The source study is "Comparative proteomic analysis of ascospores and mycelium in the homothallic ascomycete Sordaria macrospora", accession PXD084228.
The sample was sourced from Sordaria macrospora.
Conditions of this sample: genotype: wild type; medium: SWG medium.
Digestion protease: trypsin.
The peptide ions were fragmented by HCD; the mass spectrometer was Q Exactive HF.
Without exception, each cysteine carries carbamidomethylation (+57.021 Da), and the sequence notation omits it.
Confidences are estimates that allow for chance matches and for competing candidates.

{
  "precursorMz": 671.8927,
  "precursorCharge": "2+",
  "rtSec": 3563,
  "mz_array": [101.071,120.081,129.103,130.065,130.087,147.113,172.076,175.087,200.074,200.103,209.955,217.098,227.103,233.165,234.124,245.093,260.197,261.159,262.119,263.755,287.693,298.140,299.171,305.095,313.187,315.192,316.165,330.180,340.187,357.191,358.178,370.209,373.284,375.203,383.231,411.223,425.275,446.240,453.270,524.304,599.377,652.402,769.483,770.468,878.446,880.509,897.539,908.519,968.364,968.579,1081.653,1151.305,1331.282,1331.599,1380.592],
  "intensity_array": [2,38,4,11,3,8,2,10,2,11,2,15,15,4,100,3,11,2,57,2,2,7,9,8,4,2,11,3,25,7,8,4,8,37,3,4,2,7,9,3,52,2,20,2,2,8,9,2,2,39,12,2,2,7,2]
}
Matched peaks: y1+ at 147.11, y2+ at 260.20, y3+ at 373.28, y5+ at 599.38, y7+ at 769.48, y8+ at 897.54, y9+ at 968.58, y10+ at 1081.65, b2+ at 262.12, b3+ at 375.20, b4+ at 446.24, y1-H2O+ at 129.10, y1-NH3+ at 130.09, y6-H2O+ at 652.40, y8-NH3+ at 880.51, b2-NH3+ at 245.09, b3-H2O+ at 357.19, b3-NH3+ at 358.18, a2+ at 234.12, int. AQ at 200.10, int. PE at 227.10, int. FI-CO at 233.17, int. FI at 261.16, int. APE at 298.14, int. AQV at 299.17, int. IAQ at 313.19, int. PEI at 340.19, int. AQVA at 370.21, int. APEI at 411.22, int. PEIL at 453.27, imm Q at 101.07, imm F at 120.08
What it could be:
1. NFIAQVAPEILK (prob. 99%)
Modifications: none
Chemical formula: C63H103N15O17
Monoisotopic mass: 1341.7656 Da
Explained intensity: 84%
Cleavages seen: 8 of 11
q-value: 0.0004
Protein match: Importin N-terminal domain-containing protein (SMACR_05388, A0A8S8ZIZ8)
Residues: 296-307
Species: Sordaria macrospora
Stretches of unproven order: N1-F2, V6-A7, P8-E9